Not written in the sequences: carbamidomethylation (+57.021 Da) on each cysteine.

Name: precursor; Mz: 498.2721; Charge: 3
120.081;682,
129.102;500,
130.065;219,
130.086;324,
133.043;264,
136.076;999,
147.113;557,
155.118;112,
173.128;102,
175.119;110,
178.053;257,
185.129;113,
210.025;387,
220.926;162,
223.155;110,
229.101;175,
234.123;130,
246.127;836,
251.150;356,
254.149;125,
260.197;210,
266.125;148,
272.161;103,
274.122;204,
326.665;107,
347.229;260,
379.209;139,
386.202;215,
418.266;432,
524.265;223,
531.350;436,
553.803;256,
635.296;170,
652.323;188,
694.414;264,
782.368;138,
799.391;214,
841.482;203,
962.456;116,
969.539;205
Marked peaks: 120.081 is immonium F; 129.102 is y(1)-H2O; 130.086 is y(1)-NH3; 133.043 is a(1); 136.076 is immonium Y; 147.113 is y(1); 185.129 is int. LA; 223.155 is int. LH-CO; 246.127 is a(2); 251.150 is int. LH; 254.149 is int. LAS-H2O; 260.197 is y(2); 266.125 is int. HQ; 272.161 is int. LAS; 274.122 is b(2); 326.665 is b(5)^2; 347.229 is y(3); 379.209 is int. LHQ; 418.266 is y(4); 524.265 is b(4); 531.350 is y(5); 553.803 is y(9)^2; 635.296 is b(5)-NH3; 652.323 is b(5); 694.414 is y(6); 782.368 is b(6)-NH3; 799.391 is b(6); 841.482 is y(7); 962.456 is b(7); 969.539 is y(8)
Ranked matches:
- CLLHQFYLASLK, probability 0.99
Mods: only the fixed ones | Molecular formula: C70H109N17O17S | Calculated monoisotopic mass: 1491.7908 Da | Mass error: +2.5 ppm | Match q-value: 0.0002 | Source protein: Zona pellucida sperm-binding protein 2 (ZP2, Q05996) | Residues: 329-340 | Residues the ladder does not order: C1-L2

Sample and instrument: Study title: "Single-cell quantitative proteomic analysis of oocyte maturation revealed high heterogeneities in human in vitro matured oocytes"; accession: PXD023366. The analysed material came from Homo sapiens. Recorded for this sample: material: oocyte (single cell); time: germinal vesicle stage; treatment: none (immature). Protease for the digest: trypsin. The instrument was Q Exactive HF, and the fragmentation method was HCD.